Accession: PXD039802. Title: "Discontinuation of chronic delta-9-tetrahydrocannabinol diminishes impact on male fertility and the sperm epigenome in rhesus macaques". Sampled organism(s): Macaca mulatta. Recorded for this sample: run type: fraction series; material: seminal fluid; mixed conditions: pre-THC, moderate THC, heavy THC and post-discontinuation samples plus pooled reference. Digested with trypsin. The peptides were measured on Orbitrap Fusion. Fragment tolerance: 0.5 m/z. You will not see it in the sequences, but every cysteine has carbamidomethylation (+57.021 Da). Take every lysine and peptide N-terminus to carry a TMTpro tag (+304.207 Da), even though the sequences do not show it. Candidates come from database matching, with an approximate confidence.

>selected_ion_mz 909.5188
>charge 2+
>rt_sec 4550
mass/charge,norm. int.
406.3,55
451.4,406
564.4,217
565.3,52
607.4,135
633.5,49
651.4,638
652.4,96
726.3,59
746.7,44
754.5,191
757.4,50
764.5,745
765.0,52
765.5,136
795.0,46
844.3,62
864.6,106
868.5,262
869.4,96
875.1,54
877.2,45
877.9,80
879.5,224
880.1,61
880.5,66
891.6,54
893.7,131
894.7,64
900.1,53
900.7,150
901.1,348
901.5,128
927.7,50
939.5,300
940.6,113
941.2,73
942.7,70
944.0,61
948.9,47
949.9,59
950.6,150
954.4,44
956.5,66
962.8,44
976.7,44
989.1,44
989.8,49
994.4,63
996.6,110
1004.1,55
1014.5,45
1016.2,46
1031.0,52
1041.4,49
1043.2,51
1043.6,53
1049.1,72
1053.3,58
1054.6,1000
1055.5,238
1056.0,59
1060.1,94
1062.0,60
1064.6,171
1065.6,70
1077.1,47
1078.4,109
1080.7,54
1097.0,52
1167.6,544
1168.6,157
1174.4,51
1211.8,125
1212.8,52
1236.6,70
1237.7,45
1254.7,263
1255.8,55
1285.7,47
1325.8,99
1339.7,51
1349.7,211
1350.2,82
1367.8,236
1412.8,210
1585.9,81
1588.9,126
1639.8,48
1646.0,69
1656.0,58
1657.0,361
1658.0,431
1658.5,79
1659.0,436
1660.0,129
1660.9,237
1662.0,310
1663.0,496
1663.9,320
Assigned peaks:
451.4,y1 +K
564.4,y2 +L
651.4,y3 +S
764.5,y4 +I
879.5,y5 +D
950.6,y6 +A
1064.6,y7 +N
1211.8,y8 +F
1325.8,y9 +N
1412.8,y10 +S
406.3,b1 +T
607.4,b3 +SN
754.5,b4 +F
868.5,b5 +N
939.5,b6 +A
1054.6,b7 +D
1167.6,b8 +I
1254.7,b9 +S
1367.8,b10 +L
633.5,y3-H2O
1236.6,b9-H2O
1349.7,b10-H2O
1339.7,a10
900.7,parent-H2O(2+)
565.3,y2+i
652.4,y3+i
869.4,b5+i
940.6,b6+i
1055.5,b7+i
1065.6,y7+i
1168.6,b8+i
1212.8,y8+i
1255.8,b9+i
Candidate peptides: {"TSNFNADISLK": "confident, 99%"}
Modified residues: only the fixed ones; Molecular formula: C68[13C]14H134N16[15N]4O25; Calculated monoisotopic mass: 1817.0180 Da; Mass error: +2.8 ppm; Explained intensity: 52%; Backbone bonds with an ion: 10 of 10; Organism: Macaca mulatta; Measured neutral mass: 1817.023 Da; Order not fixed by the main ion series: none